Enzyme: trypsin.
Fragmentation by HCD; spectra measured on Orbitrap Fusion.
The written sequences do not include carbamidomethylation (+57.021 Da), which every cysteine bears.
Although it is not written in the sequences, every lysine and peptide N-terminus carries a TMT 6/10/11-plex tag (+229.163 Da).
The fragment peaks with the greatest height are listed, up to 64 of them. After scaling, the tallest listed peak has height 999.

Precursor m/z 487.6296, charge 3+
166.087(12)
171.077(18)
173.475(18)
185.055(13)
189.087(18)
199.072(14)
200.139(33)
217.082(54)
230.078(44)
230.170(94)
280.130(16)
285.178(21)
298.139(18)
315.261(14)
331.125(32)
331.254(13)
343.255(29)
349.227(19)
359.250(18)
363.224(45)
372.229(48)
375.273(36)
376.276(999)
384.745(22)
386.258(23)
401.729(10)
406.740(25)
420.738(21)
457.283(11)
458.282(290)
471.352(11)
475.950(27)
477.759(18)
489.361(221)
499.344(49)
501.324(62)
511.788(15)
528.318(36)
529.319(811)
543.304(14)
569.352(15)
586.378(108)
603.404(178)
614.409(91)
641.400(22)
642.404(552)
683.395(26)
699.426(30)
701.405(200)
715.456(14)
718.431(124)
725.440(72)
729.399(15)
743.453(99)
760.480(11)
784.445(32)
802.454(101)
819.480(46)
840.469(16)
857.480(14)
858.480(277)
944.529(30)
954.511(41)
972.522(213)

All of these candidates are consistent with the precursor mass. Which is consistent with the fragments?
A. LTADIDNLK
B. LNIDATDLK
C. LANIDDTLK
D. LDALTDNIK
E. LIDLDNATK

Which one? D, LDALTDNIK.

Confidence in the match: near certain, 99%
Matched peaks:
TD-CO internal	189.087
TD-H2O internal	199.072
TD internal	217.082
DN internal	230.078
intact tag	230.170
a1	315.261
TDN internal	331.125
b1	343.255
y1-NH3	359.250
y1	376.276
y5-NH3 2+	401.729
b2	458.282
y2-H2O	471.352
y2	489.361
a3	501.324
b3	529.319
y3-NH3	586.378
y3	603.404
a4	614.409
b4	642.404
y4-NH3	701.405
a5	715.456
y4	718.431
b5-H2O	725.440
b5	743.453
y5-NH3	802.454
y5	819.480
b6-H2O	840.469
b6	858.480
a7	944.529
b7-H2O	954.511
b7	972.522